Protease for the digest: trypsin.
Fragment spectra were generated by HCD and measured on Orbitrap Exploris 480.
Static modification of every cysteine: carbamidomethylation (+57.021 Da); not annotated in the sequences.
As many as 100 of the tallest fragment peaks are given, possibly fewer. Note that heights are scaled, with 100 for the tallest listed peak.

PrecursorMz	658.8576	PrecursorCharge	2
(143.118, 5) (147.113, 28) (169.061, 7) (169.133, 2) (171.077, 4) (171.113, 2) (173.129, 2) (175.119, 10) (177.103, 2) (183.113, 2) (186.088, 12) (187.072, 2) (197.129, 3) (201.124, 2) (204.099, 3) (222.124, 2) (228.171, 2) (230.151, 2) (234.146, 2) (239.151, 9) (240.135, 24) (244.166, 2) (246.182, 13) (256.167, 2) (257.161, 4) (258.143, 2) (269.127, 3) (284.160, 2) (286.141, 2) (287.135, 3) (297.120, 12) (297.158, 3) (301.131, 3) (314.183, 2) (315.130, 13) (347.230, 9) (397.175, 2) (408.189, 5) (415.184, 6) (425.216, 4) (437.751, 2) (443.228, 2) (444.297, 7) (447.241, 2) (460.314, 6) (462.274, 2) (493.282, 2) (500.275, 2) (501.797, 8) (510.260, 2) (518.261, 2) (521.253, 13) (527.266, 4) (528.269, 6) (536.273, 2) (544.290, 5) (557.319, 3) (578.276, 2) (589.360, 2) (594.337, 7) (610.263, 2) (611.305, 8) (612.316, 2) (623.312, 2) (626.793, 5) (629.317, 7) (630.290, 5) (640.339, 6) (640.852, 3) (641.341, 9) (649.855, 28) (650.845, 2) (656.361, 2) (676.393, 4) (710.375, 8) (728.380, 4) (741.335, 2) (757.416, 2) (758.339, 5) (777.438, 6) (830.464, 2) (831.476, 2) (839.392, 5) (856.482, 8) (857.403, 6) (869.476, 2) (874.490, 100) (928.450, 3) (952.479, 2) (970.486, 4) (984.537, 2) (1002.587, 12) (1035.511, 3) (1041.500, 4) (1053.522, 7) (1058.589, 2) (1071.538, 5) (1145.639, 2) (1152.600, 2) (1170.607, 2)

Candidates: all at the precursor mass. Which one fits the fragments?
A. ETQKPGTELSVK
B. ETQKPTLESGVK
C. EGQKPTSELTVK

Select C (EGQKPTSELTVK). How many b and y ions does each candidate match? 8 for A, 7 for B and 20 for C.

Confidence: secure
Annotated peaks: 147.113: y1 | 169.061: b2-H2O | 173.129: int TV-CO | 183.113: int TV-H2O | 186.088: int GQ | 187.072: b2 | 201.124: int TV | 228.171: y2-H2O | 246.182: y2 | 257.161: int QK | 286.141: int PTS | 287.135: a3 | 297.120: b3-H2O | 314.183: int GQK | 315.130: b3 | 347.230: y3 | 415.184: int PTSE | 425.216: b4-H2O | 437.751: y8²⁺ | 443.228: b4 | 460.314: y4 | 493.282: y9-NH3²⁺ | 501.797: y9²⁺ | 527.266: b10-H2O²⁺ | 528.269: int PTSEL | 536.273: b10²⁺ | 589.360: y5 | 594.337: y11²⁺ | 623.312: b6-H2O | 629.317: int PTSELT | 649.855: precursor-H2O²⁺ | 676.393: y6 | 777.438: y7 | 839.392: b8-H2O | 856.482: y8-H2O | 857.403: b8 | 874.490: y8 | 952.479: b9-H2O | 970.486: b9 | 1002.587: y9 | 1053.522: b10-H2O | 1071.538: b10 | 1152.600: b11-H2O | 1170.607: b11